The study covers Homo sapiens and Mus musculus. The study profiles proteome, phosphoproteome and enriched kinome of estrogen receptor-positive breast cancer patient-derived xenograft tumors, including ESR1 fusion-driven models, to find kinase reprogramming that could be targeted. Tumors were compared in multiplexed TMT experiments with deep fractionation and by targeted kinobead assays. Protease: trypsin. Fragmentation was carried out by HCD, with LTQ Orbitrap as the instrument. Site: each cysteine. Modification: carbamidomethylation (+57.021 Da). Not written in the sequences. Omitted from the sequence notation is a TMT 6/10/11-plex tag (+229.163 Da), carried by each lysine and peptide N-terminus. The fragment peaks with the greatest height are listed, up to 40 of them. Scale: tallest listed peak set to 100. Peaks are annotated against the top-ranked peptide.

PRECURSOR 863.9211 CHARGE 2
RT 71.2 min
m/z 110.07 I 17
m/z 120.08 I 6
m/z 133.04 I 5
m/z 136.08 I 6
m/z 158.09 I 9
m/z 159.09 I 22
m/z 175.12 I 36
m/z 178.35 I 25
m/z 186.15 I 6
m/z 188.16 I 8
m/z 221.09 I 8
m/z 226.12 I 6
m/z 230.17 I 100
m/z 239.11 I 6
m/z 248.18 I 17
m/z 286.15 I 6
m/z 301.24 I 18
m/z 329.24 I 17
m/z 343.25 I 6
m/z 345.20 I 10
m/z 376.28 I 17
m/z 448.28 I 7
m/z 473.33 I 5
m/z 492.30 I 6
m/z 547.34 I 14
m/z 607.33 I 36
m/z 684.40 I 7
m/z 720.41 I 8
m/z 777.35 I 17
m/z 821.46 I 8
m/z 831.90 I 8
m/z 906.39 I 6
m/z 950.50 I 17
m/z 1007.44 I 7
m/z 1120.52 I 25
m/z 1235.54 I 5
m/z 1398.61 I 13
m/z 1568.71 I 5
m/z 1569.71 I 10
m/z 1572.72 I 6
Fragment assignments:
175.12  y1
777.35  y6
906.39  y7
1007.44  y8
1120.52  y9
1235.54  y10
1398.61  y11
329.24  b1
492.30  b2
607.33  b3
720.41  b4
821.46  b5
950.50  b6
158.09  y1-NH3
286.15  y2-NH3
301.24  a1
133.04  C(cam) immonium
136.08  Y immonium
159.09  W immonium
230.17  intact tag
Shortlist:
1. VYDITEWAGCQR, confident, 99%
Modifications: only the fixed ones; Elemental formula: C73[13C]4H116N19[15N]O23S; Calculated mass: 1725.8347 Da; Precursor mass error: -4.1 ppm; Share of listed intensity explained: 65%; Cleavages seen: 7 of 11